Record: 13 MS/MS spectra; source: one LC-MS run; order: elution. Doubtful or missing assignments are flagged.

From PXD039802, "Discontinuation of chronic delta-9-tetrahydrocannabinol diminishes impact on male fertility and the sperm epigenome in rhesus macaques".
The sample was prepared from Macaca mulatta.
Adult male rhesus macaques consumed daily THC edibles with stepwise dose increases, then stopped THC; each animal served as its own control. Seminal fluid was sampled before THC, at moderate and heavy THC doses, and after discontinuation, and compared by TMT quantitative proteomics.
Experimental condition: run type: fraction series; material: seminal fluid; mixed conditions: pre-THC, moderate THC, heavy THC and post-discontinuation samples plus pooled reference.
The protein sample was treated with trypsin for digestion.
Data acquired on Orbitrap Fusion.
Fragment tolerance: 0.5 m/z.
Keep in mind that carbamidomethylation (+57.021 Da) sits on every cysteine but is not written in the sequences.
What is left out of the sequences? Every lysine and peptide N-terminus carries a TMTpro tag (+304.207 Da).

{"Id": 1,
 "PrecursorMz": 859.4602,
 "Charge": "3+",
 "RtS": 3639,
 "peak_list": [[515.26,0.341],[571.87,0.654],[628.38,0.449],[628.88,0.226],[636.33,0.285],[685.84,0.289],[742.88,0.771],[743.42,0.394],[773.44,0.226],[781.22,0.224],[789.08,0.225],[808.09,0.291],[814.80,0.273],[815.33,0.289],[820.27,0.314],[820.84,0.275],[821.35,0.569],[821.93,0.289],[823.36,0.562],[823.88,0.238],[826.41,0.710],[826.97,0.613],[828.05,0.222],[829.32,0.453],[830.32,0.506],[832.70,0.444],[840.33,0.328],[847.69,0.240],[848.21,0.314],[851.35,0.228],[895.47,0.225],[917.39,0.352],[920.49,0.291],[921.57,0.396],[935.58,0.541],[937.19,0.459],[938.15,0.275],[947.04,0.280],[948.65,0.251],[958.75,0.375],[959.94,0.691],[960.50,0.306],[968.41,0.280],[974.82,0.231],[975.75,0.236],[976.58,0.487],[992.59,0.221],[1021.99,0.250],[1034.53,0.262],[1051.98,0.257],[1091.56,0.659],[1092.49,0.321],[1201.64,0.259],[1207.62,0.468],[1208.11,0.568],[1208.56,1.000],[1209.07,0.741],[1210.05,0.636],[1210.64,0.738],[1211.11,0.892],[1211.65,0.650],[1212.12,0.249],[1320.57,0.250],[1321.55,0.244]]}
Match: KEYILNDTGCHYVGAAR picked at isotope +1, probability 90%
Modifications: only the fixed ones
Calculated monoisotopic mass: 2574.3510 Da
Intensity explained: 14%
Precursor neutral mass: 2575.359 Da (M+1 peak)
Residues whose order the peaks leave open: K1-I4, N6-D7, T8-G9, V13-R17
Fragment matches: 636.33 y(6), 773.44 y(7), 1091.56 y(10), 1320.57 y(12), 571.87 b(4)^2+, 628.38 b(5)^2+, 821.93 b(9)^2+, 1051.98 b(12)^2+, 1092.49 y(10) M+1, 1321.55 y(12) M+1

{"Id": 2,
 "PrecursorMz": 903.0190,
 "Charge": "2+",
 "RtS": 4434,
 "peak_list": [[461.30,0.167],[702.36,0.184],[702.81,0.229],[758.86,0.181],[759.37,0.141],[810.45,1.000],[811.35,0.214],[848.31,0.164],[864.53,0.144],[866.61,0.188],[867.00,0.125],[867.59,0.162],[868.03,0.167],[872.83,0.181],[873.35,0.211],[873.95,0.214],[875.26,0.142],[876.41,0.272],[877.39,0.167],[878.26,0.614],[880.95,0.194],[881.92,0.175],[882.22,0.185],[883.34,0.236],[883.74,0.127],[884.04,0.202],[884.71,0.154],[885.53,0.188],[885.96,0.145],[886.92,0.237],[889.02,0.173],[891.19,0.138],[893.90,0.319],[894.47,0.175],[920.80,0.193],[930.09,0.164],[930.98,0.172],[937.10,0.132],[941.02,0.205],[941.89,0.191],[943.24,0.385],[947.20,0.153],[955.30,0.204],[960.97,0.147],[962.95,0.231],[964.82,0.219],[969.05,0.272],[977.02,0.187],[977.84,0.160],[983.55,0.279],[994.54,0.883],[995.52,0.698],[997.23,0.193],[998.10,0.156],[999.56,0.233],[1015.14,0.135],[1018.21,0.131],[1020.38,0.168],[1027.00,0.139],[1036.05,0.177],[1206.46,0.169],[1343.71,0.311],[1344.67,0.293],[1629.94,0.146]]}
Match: RHPDYSVMLLLR picked at isotope +1, probability 98%
Modifications: only the fixed ones
Calculated monoisotopic mass: 1803.0150 Da
Intensity explained: 29%
Precursor neutral mass: 1804.023 Da (M+1 peak)
Residues whose order the peaks leave open: P3-D4, Y5-L11
Fragment matches: 994.54 y(8), 1206.46 y(10), 1343.71 y(11), 461.30 b(1), 810.45 b(4), 1629.94 b(11), 893.90 parent-H2O^2+, 811.35 b(4) M+1, 995.52 y(8) M+1, 1344.67 y(11) M+1

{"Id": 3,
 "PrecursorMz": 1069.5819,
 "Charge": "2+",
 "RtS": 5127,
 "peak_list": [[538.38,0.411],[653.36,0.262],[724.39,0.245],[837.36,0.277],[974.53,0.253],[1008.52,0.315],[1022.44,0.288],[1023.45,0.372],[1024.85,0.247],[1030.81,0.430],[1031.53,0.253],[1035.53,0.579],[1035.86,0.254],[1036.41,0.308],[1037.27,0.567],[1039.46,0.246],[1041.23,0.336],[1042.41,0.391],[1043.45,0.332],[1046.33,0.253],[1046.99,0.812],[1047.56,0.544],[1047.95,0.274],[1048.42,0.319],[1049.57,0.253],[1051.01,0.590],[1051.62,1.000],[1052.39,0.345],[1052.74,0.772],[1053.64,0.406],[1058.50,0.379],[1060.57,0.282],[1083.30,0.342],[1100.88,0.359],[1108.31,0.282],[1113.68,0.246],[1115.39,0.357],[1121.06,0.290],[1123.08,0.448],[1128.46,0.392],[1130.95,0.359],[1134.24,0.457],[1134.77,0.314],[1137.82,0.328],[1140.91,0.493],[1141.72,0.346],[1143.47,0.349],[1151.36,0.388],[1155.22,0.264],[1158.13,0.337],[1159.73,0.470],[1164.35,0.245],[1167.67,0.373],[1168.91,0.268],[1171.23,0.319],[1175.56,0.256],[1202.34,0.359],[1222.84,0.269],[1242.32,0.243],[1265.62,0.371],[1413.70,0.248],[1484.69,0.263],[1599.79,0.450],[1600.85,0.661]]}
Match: FATTFYQHLADSK picked at isotope +1, probability 85%
Modifications: only the fixed ones
Calculated monoisotopic mass: 2136.1501 Da
Intensity explained: 14%
Precursor neutral mass: 2137.149 Da (M+1 peak)
Residues whose order the peaks leave open: F1-F5, S12-K13
Fragment matches: 538.38 y(2), 653.36 y(3), 724.39 y(4), 837.36 y(5), 974.53 y(6), 1265.62 y(8), 1035.53 b(6), 1413.70 b(9), 1484.69 b(10), 1599.79 b(11)

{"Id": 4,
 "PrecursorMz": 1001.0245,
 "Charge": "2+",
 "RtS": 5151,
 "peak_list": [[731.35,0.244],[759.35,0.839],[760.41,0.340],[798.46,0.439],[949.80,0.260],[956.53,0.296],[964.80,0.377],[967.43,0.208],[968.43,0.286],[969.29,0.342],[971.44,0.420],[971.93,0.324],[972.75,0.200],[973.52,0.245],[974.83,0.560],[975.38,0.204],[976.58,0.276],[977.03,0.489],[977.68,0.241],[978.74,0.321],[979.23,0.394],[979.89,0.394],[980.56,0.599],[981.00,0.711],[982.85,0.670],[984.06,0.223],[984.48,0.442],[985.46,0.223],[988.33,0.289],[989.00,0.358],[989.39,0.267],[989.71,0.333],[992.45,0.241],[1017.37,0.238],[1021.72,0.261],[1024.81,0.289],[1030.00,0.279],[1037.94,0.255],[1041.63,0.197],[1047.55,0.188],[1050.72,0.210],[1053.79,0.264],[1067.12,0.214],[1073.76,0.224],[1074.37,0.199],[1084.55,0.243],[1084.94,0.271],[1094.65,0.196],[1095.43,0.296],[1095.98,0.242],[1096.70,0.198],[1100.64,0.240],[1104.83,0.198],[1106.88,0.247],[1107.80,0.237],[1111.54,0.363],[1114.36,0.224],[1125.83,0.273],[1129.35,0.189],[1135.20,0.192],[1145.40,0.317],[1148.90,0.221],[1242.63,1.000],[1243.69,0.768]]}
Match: CFFPPSYPSYK, probability 25%
Precursor neutral mass: 2000.034 Da
Fragment matches: 798.46 y(4), 1145.40 y(7), 1242.63 y(8), 759.35 b(3), 731.35 a(3), 760.41 b(3) M+1, 1243.69 y(8) M+1

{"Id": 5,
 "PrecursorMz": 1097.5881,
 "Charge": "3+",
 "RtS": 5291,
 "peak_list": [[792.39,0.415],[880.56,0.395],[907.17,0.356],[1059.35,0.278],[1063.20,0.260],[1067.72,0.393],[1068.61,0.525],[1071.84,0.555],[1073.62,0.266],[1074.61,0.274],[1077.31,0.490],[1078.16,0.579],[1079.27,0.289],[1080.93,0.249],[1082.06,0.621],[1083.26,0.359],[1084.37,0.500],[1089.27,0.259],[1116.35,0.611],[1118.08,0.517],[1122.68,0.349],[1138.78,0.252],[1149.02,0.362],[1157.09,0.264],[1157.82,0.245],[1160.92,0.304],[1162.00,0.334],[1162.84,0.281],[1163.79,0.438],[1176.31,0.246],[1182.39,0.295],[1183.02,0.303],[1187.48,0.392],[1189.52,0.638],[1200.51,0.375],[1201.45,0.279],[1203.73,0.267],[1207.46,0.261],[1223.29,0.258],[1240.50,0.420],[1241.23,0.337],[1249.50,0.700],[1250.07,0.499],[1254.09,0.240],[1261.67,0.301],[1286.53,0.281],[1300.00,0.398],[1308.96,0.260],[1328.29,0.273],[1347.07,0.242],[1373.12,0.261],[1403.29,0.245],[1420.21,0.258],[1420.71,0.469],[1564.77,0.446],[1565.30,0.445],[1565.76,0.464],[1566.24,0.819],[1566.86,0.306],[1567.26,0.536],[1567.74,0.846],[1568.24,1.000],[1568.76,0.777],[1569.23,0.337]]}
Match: GPSVFPLASCSRSTSQSTAALGCLVK picked at isotope +1, probability 65%
Precursor neutral mass: 3289.742 Da (M+1 peak)
Fragment matches: 880.56 y(5), 1249.50 y(21)^2+, 1373.12 y(23)^2+, 792.39 b(5), 1073.62 b(8), 1078.16 b(18)^2+, 1149.02 b(20)^2+, 1420.71 b(25)^2+

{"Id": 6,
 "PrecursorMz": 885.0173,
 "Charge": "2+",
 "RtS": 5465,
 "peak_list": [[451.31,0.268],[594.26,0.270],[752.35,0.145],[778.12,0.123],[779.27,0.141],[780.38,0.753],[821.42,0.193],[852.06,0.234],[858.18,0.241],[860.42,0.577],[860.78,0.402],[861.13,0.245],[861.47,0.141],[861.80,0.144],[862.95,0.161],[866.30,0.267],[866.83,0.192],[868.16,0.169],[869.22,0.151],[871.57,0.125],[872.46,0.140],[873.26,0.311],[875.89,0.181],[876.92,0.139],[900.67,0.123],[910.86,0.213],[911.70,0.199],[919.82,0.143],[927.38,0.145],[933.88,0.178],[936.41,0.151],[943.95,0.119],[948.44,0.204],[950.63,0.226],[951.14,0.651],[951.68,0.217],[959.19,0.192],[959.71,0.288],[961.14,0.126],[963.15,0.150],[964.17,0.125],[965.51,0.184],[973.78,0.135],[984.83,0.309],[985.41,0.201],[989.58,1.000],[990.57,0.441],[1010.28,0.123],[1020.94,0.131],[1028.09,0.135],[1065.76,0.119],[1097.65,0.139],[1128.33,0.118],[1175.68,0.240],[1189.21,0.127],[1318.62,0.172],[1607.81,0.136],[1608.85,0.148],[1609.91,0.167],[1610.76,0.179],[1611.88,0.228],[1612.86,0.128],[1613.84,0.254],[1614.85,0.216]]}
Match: TGMWPINTLK, probability 50%
Precursor neutral mass: 1768.020 Da
Fragment matches: 451.31 y(1), 989.58 y(6), 1175.68 y(7), 594.26 b(3), 780.38 b(4), 1318.62 b(9), 752.35 a(4), 875.89 parent-H2O^2+

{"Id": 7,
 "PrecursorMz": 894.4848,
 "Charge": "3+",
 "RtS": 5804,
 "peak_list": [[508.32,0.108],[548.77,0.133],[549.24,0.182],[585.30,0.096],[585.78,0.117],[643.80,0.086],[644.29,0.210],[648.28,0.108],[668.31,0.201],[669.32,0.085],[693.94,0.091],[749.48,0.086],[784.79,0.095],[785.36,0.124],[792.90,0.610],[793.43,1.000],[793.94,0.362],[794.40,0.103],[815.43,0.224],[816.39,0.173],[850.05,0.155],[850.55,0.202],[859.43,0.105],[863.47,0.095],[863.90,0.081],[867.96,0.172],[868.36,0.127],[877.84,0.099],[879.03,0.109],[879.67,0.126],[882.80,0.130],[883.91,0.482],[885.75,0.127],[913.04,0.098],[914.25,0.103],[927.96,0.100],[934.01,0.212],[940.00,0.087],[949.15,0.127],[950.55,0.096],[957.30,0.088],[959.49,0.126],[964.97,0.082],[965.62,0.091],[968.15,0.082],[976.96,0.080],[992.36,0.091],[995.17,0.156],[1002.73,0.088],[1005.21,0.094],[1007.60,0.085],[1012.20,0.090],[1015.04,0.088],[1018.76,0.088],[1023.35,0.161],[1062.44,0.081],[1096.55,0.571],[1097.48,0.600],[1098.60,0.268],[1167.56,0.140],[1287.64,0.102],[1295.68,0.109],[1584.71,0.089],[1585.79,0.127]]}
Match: FVYAGSN(deam)SGVVQAPLAFCGK, probability 80%
Precursor neutral mass: 2680.433 Da
Fragment matches: 508.32 y(2), 668.31 y(3), 815.43 y(4), 1096.55 y(7), 548.77 y(7)^2+, 1167.56 y(8), 1295.68 y(9), 648.28 y(9)^2+, 949.15 y(16)^2+, 785.36 b(4), 1287.64 b(10), 644.29 b(10)^2+, 693.94 b(11)^2+, 1585.79 b(13), 793.43 b(13)^2+, 934.01 b(16)^2+, 1007.60 b(17)^2+, 669.32 y(3) M+1

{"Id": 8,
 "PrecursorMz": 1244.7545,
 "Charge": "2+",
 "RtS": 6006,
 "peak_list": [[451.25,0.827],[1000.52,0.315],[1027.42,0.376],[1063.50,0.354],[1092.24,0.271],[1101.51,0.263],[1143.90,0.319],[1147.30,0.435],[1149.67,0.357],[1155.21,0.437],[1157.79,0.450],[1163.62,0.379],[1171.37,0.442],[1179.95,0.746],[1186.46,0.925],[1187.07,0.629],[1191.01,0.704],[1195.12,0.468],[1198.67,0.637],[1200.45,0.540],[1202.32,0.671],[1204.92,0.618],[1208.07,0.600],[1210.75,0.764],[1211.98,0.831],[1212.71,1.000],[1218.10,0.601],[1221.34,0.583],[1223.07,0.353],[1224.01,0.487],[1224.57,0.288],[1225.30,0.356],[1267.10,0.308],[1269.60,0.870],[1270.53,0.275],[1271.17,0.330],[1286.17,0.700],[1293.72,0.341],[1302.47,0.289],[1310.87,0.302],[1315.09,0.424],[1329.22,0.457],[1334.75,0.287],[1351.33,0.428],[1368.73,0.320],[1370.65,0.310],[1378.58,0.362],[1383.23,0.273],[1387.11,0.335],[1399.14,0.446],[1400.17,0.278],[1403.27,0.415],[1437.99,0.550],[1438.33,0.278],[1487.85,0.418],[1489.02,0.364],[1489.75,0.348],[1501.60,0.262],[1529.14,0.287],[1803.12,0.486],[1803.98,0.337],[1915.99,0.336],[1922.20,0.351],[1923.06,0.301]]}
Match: GPLLKQELSSFIDK picked at isotope +1, probability 70%
Precursor neutral mass: 2487.494 Da (M+1 peak)
Fragment matches: 451.25 y(1), 1000.52 y(6), 1370.65 y(9), 1803.12 y(10), 1915.99 y(11), 1487.85 b(8), 1922.20 b(12), 1224.57 y(8)-H2O, 1489.02 b(8) M+1, 1803.98 y(10) M+1, 1923.06 b(12) M+1

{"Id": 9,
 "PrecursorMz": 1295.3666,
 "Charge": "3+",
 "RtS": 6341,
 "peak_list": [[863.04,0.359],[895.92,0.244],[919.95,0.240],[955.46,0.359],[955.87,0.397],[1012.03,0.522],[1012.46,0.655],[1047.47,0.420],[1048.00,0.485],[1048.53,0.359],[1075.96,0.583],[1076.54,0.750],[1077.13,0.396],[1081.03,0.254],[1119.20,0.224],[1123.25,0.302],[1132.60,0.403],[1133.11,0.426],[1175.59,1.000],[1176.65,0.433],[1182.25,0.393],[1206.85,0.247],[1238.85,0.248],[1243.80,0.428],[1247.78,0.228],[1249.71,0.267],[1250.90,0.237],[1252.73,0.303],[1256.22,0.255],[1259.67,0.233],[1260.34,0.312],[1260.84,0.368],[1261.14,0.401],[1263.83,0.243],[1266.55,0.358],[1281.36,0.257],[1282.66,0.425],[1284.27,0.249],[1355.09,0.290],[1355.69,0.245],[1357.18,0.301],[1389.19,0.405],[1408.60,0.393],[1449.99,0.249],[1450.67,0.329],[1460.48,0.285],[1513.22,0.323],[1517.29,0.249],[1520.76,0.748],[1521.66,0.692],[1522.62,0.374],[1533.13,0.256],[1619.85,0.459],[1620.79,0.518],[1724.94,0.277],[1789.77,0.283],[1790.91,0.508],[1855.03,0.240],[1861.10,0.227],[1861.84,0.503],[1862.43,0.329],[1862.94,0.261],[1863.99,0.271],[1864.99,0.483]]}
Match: KLVNSVAGCADDALAGLVACN(deam)PNLQLLQGHR, probability 45%; alternatively KLVNSVAGCADDALAGLVACNPNLQLLQ(deam)GHR, probability 15%; alternatively KLVNSVAGCADDALAGLVACNPNLQ(deam)LLQGHR, probability 15%; alternatively KLVNSVAGCADDALAGLVACNPN(deam)LQLLQGHR, probability 10%
The site of the modification is ambiguous.
Precursor neutral mass: 3883.078 Da
Fragment matches, assuming the first: 1175.59 y(10), 1450.67 y(12), 1521.66 y(13), 1620.79 y(14), 1790.91 y(16), 895.92 y(16)^2+, 1861.84 y(17), 1081.03 y(20)^2+, 1282.66 y(24)^2+, 1249.71 b(6), 919.95 b(12)^2+, 955.46 b(13)^2+, 1048.00 b(15)^2+, 1076.54 b(16)^2+, 1133.11 b(17)^2+, 1182.25 b(18)^2+, 1355.09 b(21)^2+, 1517.29 b(24)^2+, 1012.46 y(29)^3+ or b(14)^2+, 1176.65 y(10) M+1, 1250.90 b(6) M+1, 1522.62 y(13) M+1

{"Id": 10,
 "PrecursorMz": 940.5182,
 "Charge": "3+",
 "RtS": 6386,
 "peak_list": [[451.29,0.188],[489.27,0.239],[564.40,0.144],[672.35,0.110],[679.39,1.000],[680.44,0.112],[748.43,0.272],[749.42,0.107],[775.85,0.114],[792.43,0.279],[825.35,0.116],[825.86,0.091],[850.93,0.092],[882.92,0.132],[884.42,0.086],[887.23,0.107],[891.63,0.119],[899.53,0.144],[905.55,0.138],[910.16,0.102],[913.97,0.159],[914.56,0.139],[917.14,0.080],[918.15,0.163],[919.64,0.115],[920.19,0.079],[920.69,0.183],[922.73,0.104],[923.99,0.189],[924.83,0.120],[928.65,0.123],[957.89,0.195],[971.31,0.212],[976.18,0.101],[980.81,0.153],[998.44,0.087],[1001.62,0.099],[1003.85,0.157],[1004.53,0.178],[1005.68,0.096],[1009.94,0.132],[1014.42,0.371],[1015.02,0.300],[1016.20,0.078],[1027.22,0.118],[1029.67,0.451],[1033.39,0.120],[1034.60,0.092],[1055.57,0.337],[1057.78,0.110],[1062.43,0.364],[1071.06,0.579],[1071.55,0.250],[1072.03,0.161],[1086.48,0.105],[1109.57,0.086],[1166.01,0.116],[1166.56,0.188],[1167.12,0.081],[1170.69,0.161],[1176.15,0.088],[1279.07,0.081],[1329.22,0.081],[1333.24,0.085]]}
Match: AIPSIIGVN(deam)NHECGFLLPMK, probability 85%; alternatively AIPSIIGVNN(deam)HECGFLLPMK, probability 15%
The site of the modification is ambiguous.
Modifications: deamidation on N9
Calculated monoisotopic mass: 2818.5371 Da
Precursor mass error: -1.5 ppm
Intensity explained: 42%
Precursor neutral mass: 2818.533 Da
Residues whose order the peaks leave open: A1-I2, P3-I6, G7-V8, N10-E12, P18-M19
Fragment matches, assuming the first: 451.29 y(1), 679.39 y(3), 792.43 y(4), 905.55 y(5), 1109.57 y(7), 825.35 y(11)^2+, 882.92 y(12)^2+, 1166.56 y(18)^2+, 489.27 b(2), 899.53 b(6), 1055.57 b(8), 1170.69 b(9), 775.85 b(12)^2+, 884.42 b(14)^2+, 957.89 b(15)^2+, 1014.42 b(16)^2+, 1071.06 b(17)^2+, 1176.15 b(19)-H2O^2+, 680.44 y(3) M+1

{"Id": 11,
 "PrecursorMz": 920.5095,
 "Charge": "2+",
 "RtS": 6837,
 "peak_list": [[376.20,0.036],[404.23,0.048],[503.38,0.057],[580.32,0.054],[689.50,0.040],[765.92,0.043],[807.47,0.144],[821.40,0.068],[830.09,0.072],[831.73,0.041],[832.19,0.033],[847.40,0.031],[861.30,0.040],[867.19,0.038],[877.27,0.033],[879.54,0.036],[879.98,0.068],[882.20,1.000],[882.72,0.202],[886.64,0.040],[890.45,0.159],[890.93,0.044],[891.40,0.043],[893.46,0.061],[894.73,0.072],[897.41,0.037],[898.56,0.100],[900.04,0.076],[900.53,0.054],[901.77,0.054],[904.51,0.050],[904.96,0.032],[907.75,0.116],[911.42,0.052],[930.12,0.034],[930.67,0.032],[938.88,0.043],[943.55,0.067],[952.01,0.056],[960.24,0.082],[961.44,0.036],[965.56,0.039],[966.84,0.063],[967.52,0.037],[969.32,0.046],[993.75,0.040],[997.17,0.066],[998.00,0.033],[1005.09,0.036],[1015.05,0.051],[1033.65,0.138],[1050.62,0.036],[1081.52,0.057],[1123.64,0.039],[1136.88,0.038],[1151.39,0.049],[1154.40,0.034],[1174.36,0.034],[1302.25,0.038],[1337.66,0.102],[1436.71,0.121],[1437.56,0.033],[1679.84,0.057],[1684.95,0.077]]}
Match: VVWGTADIMIGFAR, probability 80%
Precursor neutral mass: 1839.004 Da
Fragment matches: 807.47 y(7), 1337.66 y(12), 1436.71 y(13), 503.38 b(2), 689.50 b(3), 847.40 b(5), 1033.65 b(7), 904.51 y(8)-H2O, 900.53 b(6)-H2O, 890.45 a(6), 1437.56 y(13) M+1

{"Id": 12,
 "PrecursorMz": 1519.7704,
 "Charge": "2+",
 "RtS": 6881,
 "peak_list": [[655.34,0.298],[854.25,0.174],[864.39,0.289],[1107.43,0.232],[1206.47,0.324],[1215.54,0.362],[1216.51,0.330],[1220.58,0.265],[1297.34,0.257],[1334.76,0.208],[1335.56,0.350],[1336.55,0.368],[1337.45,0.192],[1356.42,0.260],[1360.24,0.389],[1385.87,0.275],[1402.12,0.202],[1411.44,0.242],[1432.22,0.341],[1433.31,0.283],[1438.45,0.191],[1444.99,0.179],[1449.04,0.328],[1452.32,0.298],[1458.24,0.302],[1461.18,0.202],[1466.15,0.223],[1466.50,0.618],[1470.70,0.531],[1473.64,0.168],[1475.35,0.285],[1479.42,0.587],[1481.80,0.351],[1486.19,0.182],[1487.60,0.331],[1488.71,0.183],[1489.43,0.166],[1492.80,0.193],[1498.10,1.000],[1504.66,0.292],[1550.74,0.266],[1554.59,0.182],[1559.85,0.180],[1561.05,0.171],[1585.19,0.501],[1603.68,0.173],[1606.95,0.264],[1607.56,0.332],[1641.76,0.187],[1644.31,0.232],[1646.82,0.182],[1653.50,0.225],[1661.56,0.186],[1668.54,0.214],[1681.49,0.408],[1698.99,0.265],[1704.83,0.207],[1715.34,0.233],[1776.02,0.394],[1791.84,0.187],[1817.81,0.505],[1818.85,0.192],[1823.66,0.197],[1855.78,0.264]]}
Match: LEWMGWINTDTGN(deam)PTYAQGFK, probability 85%
Modifications: deamidation on N13
Calculated monoisotopic mass: 3037.5141 Da
Precursor mass error: +4.0 ppm
Intensity explained: 16%
Precursor neutral mass: 3037.526 Da
Residues whose order the peaks leave open: L1-M4, G5-W6, T11-N13, P14-Y16, A17-Q18, G19-K21
Fragment matches: 655.34 y(3), 854.25 y(5), 1215.54 y(8), 1603.68 y(12), 1704.83 y(13), 864.39 b(4), 1107.43 b(6), 1220.58 b(7), 1334.76 b(8), 1550.74 b(10), 1823.66 b(13), 1216.51 y(8) M+1

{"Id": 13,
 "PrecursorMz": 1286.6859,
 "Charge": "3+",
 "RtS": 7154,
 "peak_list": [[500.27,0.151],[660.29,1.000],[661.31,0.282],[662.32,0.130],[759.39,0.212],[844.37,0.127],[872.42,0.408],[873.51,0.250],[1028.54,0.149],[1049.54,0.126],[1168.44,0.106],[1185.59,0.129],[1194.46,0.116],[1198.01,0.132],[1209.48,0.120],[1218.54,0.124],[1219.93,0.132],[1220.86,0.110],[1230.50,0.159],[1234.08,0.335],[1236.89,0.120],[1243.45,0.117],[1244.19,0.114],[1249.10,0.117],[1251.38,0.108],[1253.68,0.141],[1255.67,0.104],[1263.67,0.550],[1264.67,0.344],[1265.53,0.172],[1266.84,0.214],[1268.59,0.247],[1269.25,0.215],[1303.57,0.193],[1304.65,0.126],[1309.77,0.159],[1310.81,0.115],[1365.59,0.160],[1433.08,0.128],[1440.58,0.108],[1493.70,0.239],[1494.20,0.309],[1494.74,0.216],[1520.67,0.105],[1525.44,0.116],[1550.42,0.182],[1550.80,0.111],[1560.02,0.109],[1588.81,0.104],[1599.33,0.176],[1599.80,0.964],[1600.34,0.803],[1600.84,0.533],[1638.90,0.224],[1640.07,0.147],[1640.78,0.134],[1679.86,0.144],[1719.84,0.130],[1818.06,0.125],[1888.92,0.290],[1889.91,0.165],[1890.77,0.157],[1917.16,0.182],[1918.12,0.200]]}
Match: VFENTDASLPFISYPQILTLSTSGVLVCPDLR picked at isotope +1, probability 85%
Modifications: only the fixed ones
Calculated monoisotopic mass: 3856.0293 Da
Intensity explained: 43%
Precursor neutral mass: 3857.036 Da (M+1 peak)
Residues whose order the peaks leave open: V1-S8, L9-I12, S13-Y14, P15-L20, S21-S23, G24-V25, P29-R32
Fragment matches: 500.27 y(4), 660.29 y(5), 759.39 y(6), 872.42 y(7), 1028.54 y(9), 1303.57 y(12), 1168.44 b(8), 1638.90 b(12), 1888.92 b(14), 1599.80 b(27)^2+, 1679.86 b(28)^2+, 1263.67 b(9)-H2O, 1253.68 a(9), 661.31 y(5) M+1, 873.51 y(7) M+1, 1264.67 b(9)-H2O M+1, 1304.65 y(12) M+1, 1640.07 b(12) M+1, 1889.91 b(14) M+1